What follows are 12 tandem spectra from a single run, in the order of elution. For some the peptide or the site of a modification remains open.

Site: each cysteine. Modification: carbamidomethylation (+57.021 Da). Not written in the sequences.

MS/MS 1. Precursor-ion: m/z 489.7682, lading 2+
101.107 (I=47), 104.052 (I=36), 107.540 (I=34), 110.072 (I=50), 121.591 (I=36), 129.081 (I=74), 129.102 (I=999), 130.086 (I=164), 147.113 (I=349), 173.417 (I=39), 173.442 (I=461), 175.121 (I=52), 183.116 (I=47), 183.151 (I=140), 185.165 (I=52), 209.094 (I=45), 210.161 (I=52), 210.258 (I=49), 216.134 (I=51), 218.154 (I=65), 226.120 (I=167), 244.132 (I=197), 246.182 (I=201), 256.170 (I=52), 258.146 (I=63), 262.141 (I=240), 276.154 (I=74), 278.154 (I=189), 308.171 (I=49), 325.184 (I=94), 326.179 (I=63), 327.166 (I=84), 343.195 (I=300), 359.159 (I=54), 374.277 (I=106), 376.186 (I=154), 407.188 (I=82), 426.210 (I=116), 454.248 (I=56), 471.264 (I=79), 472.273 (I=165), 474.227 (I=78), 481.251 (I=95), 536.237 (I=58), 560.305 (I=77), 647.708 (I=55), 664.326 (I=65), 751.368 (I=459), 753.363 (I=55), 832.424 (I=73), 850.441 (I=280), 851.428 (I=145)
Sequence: KVSKEEMK - strong
Molecular formula: C41H75N11O14S
Protein: Fe(3+) ions import ATP-binding protein FbpC (fbpC, Q8RGC8)
Taxon: Fusobacterium nucleatum
Fragment annotation:
- a1, 101.107
- immonium M, 104.052
- y1-H2O, 129.102
- y1-NH3, 130.086
- y1, 147.113
- b2-H2O, 210.161
- y2, 278.154
- y6^2, 376.186
- precursor-NH3^2, 481.251
- y4, 536.237
- y5, 664.326
- y6, 751.368
- b7, 832.424
- y7, 850.441

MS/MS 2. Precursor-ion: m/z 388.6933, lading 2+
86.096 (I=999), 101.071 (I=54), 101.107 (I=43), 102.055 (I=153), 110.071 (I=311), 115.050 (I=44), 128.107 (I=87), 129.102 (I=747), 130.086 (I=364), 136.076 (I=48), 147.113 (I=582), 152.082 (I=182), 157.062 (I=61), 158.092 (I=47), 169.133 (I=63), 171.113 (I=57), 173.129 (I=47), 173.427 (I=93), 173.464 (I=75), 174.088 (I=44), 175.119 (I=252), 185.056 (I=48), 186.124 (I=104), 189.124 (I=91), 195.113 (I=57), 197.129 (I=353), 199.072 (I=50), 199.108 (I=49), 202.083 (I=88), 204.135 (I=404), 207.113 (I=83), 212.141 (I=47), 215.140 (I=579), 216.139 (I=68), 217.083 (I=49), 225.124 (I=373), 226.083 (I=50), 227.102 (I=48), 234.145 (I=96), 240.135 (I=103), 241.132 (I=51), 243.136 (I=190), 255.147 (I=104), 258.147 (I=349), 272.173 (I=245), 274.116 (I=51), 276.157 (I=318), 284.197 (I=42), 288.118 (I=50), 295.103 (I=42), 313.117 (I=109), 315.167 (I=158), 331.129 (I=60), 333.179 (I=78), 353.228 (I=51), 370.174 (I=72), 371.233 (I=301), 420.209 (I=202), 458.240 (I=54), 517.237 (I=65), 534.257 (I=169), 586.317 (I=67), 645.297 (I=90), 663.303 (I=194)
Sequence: IENSEGK - strong
Molecular formula: C31H53N9O14
Protein: Cyclically-permuted mutarotase family protein (HMPREF0397_0509, D5RBC4)
Taxon: Fusobacterium nucleatum
Fragment annotation:
- immonium L/I, 86.096
- immonium K, 101.107
- immonium E, 102.055
- y1-H2O, 129.102
- y1-NH3, 130.086
- y1, 147.113
- internal NS-CO, 174.088
- y2-H2O, 186.124
- internal SE-H2O, 199.072
- internal NS, 202.083
- y2, 204.135
- a2, 215.140
- internal SE, 217.083
- b2-H2O, 225.124
- b2, 243.136
- internal ENS-H2O, 313.117
- y3-H2O, 315.167
- internal ENS, 331.129
- y3, 333.179
- y4, 420.209
- y5-NH3, 517.237
- y5, 534.257
- y6-H2O, 645.297
- y6, 663.303

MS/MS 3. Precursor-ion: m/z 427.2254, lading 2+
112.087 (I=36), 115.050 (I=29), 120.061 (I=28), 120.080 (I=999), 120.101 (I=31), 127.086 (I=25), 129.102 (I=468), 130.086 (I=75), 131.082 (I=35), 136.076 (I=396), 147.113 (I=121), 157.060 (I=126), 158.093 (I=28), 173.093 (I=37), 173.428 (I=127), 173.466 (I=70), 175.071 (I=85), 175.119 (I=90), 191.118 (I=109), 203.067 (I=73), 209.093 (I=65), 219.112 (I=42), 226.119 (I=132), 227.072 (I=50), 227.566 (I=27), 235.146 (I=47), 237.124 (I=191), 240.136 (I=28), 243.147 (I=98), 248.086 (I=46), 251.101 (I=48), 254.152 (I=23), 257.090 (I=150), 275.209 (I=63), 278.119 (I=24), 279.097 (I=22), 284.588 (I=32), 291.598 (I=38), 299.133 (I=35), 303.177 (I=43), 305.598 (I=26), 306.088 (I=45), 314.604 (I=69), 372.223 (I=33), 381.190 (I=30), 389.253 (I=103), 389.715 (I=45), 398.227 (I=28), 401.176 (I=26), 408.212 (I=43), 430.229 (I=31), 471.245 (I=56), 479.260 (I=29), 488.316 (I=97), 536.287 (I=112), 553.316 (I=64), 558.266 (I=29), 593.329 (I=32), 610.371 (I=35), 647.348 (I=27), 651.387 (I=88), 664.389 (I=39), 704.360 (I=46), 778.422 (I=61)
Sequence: SDYVNKK - strong
Molecular formula: C37H60N10O13
Protein: peptidylprolyl isomerase (HMPREF0397_0661, D5RBS6)
Taxon: Fusobacterium nucleatum
Fragment annotation:
- y1-H2O, 129.102
- y1-NH3, 130.086
- immonium Y, 136.076
- y1, 147.113
- a2, 175.071
- b2, 203.067
- y2, 275.209
- y3-NH3, 372.223
- y3, 389.253
- y4, 488.316
- y5, 651.387

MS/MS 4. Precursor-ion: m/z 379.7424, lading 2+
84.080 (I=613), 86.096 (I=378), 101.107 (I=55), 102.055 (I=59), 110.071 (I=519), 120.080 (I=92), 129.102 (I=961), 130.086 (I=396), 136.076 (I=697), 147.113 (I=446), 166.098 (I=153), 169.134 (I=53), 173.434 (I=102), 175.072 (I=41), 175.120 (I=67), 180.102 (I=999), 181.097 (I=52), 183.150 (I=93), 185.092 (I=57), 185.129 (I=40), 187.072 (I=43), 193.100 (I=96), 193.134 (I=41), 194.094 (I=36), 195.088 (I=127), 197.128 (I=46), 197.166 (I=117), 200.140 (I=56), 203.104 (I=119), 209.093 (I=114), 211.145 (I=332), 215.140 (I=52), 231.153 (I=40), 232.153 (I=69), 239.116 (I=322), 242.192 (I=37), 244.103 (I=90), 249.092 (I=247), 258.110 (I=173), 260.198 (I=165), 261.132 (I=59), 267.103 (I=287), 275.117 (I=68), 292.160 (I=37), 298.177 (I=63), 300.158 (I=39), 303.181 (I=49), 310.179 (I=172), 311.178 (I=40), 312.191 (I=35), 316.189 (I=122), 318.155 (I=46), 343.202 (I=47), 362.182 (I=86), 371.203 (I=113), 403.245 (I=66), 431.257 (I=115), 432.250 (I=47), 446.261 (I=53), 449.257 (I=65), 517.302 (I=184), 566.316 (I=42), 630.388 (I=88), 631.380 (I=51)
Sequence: KIAGELK - moderate
Fragment annotation:
- immonium K-NH3, 84.080
- immonium L/I, 86.096
- a1, 101.107
- immonium E, 102.055
- y1-H2O, 129.102
- y1-NH3, 130.086
- y1, 147.113
- y2, 260.198
- b6-NH3^2, 298.177
- y4, 446.261
- y5, 517.302
- y6, 630.388

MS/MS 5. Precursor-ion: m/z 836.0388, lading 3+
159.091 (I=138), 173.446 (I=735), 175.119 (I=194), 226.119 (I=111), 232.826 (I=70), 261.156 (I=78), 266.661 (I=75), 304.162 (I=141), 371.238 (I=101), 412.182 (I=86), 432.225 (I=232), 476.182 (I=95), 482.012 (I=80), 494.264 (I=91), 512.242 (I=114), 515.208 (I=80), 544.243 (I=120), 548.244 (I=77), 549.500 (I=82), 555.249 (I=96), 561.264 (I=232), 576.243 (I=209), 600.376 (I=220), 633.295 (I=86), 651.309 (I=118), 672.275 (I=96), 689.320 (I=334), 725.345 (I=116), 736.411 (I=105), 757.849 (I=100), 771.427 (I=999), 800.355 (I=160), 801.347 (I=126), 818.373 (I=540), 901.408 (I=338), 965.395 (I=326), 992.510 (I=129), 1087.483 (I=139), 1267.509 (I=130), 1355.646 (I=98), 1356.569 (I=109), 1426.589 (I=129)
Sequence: LKEVHEGQATM[Oxidation]DWM[Oxidation]EQEQER - very strong
Molecular formula: C103H160N30O39S2
Protein: Elongation factor G (fusA, Q8R602)
Taxon: Fusobacterium nucleatum
Fragment annotation:
- immonium W, 159.091
- y1, 175.119
- y2, 304.162
- y3, 432.225
- internal EQEQ, 515.208
- y4-NH3, 544.243
- y4, 561.264
- y8^2, 576.243
- y5, 689.320
- b6, 736.411
- y6-H2O, 800.355
- y6-NH3, 801.347
- y6, 818.373
- y7-CH4SO, 901.408
- y7, 965.395
- b9, 992.510
- y8-CH4SO, 1087.483
- b12, 1355.646

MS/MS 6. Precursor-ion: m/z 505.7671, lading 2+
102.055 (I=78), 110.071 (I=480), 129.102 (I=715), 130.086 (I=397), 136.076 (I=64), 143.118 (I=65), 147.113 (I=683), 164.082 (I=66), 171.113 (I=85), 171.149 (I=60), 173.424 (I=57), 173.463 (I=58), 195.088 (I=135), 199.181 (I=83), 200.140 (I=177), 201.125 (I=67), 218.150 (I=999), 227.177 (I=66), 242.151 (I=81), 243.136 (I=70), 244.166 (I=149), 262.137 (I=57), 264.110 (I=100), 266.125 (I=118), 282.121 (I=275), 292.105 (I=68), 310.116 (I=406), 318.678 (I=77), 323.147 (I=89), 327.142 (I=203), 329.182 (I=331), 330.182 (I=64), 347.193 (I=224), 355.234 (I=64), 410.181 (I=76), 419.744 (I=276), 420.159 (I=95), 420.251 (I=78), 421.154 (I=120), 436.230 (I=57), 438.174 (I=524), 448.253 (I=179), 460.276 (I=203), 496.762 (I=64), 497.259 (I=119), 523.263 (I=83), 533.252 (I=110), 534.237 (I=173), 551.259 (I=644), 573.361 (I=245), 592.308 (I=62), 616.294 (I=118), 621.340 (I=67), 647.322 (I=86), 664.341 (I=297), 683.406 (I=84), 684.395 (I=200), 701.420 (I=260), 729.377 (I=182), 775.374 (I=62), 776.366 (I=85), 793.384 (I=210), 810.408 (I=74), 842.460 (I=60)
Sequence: unidentified

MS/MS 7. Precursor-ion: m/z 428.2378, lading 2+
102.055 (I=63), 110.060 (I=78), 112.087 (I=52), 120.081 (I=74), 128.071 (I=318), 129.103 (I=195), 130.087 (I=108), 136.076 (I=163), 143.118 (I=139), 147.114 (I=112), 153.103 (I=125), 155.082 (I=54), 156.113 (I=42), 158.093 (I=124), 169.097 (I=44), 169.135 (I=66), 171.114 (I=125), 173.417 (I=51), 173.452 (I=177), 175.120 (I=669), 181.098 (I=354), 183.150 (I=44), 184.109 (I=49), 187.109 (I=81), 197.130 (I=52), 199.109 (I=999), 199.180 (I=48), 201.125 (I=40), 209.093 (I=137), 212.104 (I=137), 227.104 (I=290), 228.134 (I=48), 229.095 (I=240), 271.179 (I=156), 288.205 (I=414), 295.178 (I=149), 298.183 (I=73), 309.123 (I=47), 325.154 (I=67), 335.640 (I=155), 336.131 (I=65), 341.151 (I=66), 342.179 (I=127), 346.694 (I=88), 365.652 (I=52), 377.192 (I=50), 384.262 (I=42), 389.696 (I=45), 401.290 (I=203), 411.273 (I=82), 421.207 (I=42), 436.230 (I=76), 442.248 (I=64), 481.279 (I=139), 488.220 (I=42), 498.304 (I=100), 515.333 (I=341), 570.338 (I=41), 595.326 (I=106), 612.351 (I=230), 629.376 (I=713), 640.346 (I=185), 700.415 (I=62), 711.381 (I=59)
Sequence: [Gln->pyro-Glu]-QASANLIR - moderate
Fragment annotation:
- immonium R-NH3, 112.087
- a2, 155.082
- y1-NH3, 158.093
- y1, 175.120
- y2-NH3, 271.179
- y2, 288.205
- b4, 341.151
- y3-NH3, 384.262
- y3, 401.290
- y4-NH3, 498.304
- y4, 515.333

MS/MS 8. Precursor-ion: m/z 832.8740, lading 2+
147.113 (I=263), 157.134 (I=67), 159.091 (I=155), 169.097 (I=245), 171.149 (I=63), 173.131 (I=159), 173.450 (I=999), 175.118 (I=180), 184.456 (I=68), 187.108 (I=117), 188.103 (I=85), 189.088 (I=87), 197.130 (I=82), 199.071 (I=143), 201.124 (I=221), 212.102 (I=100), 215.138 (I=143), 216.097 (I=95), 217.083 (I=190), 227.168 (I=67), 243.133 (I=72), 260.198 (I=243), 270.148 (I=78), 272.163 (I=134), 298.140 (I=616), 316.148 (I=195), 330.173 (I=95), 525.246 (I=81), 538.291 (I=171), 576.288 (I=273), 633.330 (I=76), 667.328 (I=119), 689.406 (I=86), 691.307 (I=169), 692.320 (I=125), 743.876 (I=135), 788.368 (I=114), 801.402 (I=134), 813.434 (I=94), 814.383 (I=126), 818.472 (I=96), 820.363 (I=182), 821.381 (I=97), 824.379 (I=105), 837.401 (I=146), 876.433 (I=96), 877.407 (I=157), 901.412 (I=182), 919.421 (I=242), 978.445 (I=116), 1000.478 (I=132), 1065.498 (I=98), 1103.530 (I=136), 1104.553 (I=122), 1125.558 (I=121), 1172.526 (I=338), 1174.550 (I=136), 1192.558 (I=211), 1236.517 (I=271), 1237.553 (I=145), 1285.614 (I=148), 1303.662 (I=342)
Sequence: VSELGDYSM[Oxidation]EYDLK - strong
Molecular formula: C72H109N15O28S
Protein: Beta-eliminating lyase (tnaA, D5RF17)
Taxon: Fusobacterium nucleatum
Fragment annotation:
- y1, 147.113
- b2-H2O, 169.097
- b2, 187.108
- y2, 260.198
- b3-H2O, 298.140
- b3, 316.148
- y4, 538.291
- y5, 667.328
- y7-CH4SO, 837.401
- y7, 901.412
- y10, 1236.517

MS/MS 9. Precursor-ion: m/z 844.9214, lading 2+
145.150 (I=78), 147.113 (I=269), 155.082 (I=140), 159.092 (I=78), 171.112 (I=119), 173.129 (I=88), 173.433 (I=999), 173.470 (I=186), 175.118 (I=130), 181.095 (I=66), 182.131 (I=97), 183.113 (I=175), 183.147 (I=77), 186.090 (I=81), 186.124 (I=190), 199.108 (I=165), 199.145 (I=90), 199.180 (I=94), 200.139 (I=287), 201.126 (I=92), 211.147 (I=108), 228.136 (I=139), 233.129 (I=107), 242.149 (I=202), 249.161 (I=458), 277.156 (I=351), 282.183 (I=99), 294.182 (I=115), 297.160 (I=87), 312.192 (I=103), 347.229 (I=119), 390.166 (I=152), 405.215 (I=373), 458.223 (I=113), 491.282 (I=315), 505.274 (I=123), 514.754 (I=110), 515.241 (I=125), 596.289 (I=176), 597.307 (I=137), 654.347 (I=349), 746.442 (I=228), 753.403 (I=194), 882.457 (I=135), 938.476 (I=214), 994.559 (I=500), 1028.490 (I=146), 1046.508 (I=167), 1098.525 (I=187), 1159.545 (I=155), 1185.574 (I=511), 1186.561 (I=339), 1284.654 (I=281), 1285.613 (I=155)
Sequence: YLQVSTDEVYGSLSK - very strong
Molecular formula: C75H117N17O27
Protein: dTDP-glucose 4,6-dehydratase (rfbB, D5RFF1)
Taxon: Fusobacterium nucleatum
Fragment annotation:
- y1, 147.113
- a2, 249.161
- b2, 277.156
- y3, 347.229
- b3, 405.215
- y5, 491.282
- y6, 654.347
- y7, 753.403
- y8, 882.457
- y10, 1098.525
- y11, 1185.574
- y12, 1284.654

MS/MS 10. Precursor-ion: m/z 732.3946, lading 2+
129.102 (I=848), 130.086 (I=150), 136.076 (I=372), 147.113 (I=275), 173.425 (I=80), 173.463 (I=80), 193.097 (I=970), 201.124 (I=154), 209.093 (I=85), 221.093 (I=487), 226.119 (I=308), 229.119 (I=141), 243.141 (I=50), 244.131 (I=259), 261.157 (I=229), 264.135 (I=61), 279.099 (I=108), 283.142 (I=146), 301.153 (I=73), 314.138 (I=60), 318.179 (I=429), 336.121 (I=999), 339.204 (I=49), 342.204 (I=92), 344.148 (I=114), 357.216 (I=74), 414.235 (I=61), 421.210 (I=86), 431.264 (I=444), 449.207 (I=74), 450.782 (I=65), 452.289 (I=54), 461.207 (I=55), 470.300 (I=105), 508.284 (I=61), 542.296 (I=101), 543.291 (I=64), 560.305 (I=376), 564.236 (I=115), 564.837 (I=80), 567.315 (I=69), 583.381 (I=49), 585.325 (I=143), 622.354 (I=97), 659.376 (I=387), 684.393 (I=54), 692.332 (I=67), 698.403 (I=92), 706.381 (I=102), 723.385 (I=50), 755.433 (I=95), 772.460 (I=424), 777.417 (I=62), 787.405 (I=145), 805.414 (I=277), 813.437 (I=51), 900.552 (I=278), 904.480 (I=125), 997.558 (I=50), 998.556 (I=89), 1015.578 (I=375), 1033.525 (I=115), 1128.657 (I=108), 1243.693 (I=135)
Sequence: GYDLDKLVELGNK - very strong
Molecular formula: C65H106N16O22
Protein: phosphoenolpyruvate--glycerone phosphotransferase (dhaK, D5RCT7)
Taxon: Fusobacterium nucleatum
Fragment annotation:
- y1-H2O, 129.102
- y1-NH3, 130.086
- immonium Y, 136.076
- y1, 147.113
- a2, 193.097
- internal DL-CO, 201.124
- b2, 221.093
- internal DL, 229.119
- y2-NH3, 244.131
- y2, 261.157
- internal YD, 279.099
- y3-NH3, 301.153
- y3, 318.179
- b3, 336.121
- internal LVE, 342.204
- internal DLD, 344.148
- internal LDK, 357.216
- y4-NH3, 414.235
- a4, 421.210
- y4, 431.264
- b4, 449.207
- y8^2, 450.782
- internal LDKL, 470.300
- y5-H2O, 542.296
- y5, 560.305
- b5, 564.236
- y10^2, 564.837
- y11^2, 622.354
- y6, 659.376
- b6, 692.332
- precursor-H2O^2, 723.385
- y7-NH3, 755.433
- y7, 772.460
- a7, 777.417
- b7-H2O, 787.405
- b7, 805.414
- y8, 900.552
- b8, 904.480
- y9-NH3, 998.556
- y9, 1015.578
- b9, 1033.525
- y10, 1128.657
- y11, 1243.693

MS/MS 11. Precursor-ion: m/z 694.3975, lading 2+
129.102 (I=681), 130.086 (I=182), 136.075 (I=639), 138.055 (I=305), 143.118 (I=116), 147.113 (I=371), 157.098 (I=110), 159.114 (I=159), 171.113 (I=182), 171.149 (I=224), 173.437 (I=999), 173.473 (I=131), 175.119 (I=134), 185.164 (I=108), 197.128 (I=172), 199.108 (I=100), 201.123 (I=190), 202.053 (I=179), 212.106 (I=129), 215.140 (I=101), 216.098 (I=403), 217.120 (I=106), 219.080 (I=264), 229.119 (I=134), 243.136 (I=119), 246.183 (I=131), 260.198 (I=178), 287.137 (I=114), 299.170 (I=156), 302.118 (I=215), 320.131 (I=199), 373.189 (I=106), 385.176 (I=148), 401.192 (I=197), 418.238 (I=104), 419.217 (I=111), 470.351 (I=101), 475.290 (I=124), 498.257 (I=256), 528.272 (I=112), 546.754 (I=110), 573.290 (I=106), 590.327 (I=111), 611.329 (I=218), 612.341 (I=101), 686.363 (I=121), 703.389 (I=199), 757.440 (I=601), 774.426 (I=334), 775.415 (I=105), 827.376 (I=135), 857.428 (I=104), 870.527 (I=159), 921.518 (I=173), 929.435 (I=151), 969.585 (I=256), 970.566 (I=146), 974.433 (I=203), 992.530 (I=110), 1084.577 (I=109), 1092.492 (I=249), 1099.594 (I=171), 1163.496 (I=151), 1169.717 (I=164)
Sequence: AM[Oxidation]TVVLPTGEIIK - strong
Molecular formula: C62H110N14O19S
Protein: Putative glycolate oxidase, subunit GlcD (glcD, D5REL4)
Taxon: Fusobacterium nucleatum
Fragment annotation:
- y1-H2O, 129.102
- y1-NH3, 130.086
- y1, 147.113
- b2, 219.080
- y2, 260.198
- b3-H2O, 302.118
- b3, 320.131
- b4-H2O, 401.192
- internal PTGEI, 498.257
- y7, 757.440
- y8, 870.527
- y9, 969.585
- y11, 1169.717

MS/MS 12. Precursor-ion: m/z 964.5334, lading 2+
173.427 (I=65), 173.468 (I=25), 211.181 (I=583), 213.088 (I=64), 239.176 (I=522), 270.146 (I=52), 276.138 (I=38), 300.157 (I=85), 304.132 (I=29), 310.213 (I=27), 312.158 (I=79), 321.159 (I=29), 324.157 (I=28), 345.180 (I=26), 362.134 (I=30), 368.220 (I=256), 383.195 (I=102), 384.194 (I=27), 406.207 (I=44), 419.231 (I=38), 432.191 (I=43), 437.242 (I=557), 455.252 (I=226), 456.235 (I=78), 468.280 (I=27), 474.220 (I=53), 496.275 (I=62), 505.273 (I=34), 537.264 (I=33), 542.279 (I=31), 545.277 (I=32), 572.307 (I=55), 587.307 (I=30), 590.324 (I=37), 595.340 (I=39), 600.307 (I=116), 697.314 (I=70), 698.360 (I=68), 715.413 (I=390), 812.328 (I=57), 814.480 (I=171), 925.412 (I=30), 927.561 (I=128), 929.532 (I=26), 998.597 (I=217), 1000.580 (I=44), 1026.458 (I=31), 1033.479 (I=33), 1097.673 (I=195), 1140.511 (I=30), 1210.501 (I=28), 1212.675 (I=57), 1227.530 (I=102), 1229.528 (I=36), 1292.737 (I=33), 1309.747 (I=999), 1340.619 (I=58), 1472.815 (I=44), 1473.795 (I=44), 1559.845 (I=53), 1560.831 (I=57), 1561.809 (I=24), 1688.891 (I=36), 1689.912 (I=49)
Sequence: LVENYPDVAIVPIVSSGR - very strong
Molecular formula: C87H142N22O27
Protein: Nitronate monooxygenase (EII28_10495, A0A3P1VL63)
Taxon: Fusobacterium nucleatum
Fragment annotation:
- internal IVP, 310.213
- internal PDV, 312.158
- internal PDVA, 383.195
- y4, 406.207
- internal PDVAI, 496.275
- y5, 505.273
- b6-H2O, 698.360
- y7, 715.413
- y8, 814.480
- y9, 927.561
- y10, 998.597
- y11, 1097.673
- y13-NH3, 1292.737
- y13, 1309.747
- y14, 1472.815

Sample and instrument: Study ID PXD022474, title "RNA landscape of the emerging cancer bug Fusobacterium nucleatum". Species: Fusobacterium nucleatum subsp. nucleatum ATCC 23726. Recorded for this sample: strain: ATCC 23726. The protease used was trypsin. Tandem mass spectra were obtained on Orbitrap Fusion by means of HCD fragmentation.